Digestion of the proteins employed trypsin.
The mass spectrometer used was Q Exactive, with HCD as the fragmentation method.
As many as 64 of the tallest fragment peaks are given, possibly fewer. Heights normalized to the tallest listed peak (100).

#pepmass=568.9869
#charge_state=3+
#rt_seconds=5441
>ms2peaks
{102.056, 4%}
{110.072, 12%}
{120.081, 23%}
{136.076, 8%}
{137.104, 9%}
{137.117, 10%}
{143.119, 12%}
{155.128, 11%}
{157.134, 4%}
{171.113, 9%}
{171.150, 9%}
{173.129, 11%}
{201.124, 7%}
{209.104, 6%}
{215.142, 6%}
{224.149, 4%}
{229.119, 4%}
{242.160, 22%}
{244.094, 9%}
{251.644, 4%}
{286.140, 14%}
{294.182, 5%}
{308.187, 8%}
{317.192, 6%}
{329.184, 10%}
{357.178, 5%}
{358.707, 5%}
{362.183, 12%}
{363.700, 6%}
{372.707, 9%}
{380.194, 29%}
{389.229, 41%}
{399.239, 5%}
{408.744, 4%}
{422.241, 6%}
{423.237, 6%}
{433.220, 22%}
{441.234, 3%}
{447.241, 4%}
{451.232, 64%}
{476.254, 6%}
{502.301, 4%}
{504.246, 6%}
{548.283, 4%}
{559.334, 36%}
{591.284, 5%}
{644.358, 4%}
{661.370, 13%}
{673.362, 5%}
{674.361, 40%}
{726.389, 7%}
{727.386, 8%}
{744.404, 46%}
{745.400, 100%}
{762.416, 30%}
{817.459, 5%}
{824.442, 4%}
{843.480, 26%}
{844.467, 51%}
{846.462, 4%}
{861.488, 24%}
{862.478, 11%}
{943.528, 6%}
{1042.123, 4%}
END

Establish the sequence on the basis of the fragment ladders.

Precursor m/z 568.9869, charge 3+, neutral mass 1703.939 Da.

y ladder (C-terminus first), start = water + proton (19.018):
y1 155.128: +136.110 = K(+8.01)
y2 242.160: +87.032 = S
y3 389.229: +147.069 = F
y5 559.334: +170.105 = maybe A + V, or G + L/I; order not shown
y6 674.361: +115.027 = D
y7 745.400: +71.039 = A
y8 844.467: +99.067 = V
y9 943.528: +99.061 = V
Spacing between the final y ion and MH+: 761.42 = a gap (residues unknown)

Take a proton (1.007) as the start and read the b series from the N-terminus:
b? 380.194: +379.187 = a gap (residues unknown)
b? 451.232: +71.038 = A
b? 548.283: +97.051 = P
b? 661.370: +113.087 = L/I
b? 762.416: +101.046 = T
b? 861.488: +99.072 = V

Partial sequence: [gap 379.187]APLTVVAD[gap 170.105]FSK[Label:13C(6)15N(2)]. I and L are not distinguished.

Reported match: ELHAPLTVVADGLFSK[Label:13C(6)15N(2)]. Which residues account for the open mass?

ELH weighs 379.186, for the gap of 379.187.
GL weighs 170.106, for the gap of 170.105.
Total: 1703.934 Da calculated, 1703.939 Da from the precursor.

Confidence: almost certain
Annotated peaks:
  155.13 y1+
  242.16 y2+
  389.23 y3+
  559.33 y5+
  674.36 y6+
  745.40 y7+
  844.47 y8+
  943.53 y9+
  380.19 b3+
  451.23 b4+
  548.28 b5+
  661.37 b6+
  762.42 b7+
  861.49 b8+
  137.12 y1-H2O+
  224.15 y2-H2O+
  727.39 y7-H2O+
  362.18 b3-H2O+
  433.22 b4-H2O+
  744.40 b7-H2O+
  372.71 b7-H2O++
  843.48 b8-H2O+
  422.24 b8-H2O++
  102.06 a1+
  215.14 a2+
  423.24 a4+
  143.12 internal VA-CO
  171.11 internal VA
  173.13 internal TV-CO
  201.12 internal TV
  209.10 internal HA
  244.09 internal ADG
  286.14 internal VAD
  357.18 internal ADGL
  110.07 Imm-H
  120.08 Imm-F